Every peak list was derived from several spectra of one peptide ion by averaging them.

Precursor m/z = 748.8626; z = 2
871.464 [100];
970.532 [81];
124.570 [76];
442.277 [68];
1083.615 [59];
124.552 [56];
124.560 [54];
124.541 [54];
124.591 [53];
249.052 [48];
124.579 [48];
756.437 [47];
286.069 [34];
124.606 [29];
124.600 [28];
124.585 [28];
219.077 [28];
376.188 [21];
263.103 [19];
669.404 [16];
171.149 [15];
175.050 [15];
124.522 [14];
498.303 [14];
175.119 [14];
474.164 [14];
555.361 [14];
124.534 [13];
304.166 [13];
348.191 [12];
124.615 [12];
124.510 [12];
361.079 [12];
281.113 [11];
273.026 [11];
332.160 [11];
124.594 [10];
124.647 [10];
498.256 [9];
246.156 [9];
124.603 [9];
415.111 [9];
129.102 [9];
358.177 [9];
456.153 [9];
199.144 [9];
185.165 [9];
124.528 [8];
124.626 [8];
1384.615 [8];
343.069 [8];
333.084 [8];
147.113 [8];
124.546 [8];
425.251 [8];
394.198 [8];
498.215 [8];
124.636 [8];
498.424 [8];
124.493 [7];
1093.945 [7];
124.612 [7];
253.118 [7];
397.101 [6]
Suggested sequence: MT(ph)TIVDSNLPVAR
ID confidence: moderate
Runners-up: MTT(ph)IVDSNLPVAR (very weak)
Protein's organism: Escherichia coli
Marked peaks, assuming the first: 175.119 [y1]; 246.156 [y2]; 442.277 [y4]; 555.361 [y5]; 669.404 [y6]; 756.437 [y7]; 871.464 [y8]; 970.532 [y9]; 1083.615 [y10]; 425.251 [y4-NH3]

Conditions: This sample is of Escherichia coli origin. Ion dissociation was performed by HCD.